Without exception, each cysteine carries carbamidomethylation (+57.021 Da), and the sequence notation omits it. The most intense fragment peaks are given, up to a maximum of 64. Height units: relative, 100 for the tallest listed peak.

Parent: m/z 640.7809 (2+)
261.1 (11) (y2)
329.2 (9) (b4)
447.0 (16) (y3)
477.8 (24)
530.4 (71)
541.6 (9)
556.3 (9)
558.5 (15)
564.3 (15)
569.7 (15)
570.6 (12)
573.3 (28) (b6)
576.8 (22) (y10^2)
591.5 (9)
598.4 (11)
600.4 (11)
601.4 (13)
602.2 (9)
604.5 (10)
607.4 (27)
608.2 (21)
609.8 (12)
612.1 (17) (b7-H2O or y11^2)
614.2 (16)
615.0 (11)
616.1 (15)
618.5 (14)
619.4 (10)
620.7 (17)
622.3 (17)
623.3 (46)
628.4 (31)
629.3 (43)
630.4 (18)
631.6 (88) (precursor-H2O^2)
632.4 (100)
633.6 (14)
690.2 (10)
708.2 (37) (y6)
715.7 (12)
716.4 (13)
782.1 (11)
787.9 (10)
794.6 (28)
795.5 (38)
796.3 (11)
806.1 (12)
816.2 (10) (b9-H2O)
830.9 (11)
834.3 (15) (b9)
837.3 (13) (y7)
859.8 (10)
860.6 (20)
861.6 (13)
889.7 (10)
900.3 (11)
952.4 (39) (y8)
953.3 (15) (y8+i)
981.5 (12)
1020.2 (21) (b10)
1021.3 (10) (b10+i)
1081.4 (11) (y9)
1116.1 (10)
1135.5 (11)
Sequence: GAAEDEGGFWNK (prob. 99%)
Elemental formula: C56H77N15O20
Precursor mass error: +0.2 ppm
Intensity explained: 29%
Protein match: Thioredoxin reductase (KP509_30G053500, A0A8T2R2E8)
Taxon: Ceratopteris richardii

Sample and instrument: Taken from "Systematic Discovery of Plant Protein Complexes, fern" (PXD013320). The sample was taken from Ceratopteris richardii. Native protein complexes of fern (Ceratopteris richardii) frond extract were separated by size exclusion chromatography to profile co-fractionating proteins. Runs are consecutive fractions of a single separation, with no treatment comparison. Protease: trypsin. Spectra from Orbitrap Fusion. Fragment tolerance: 0.5 m/z.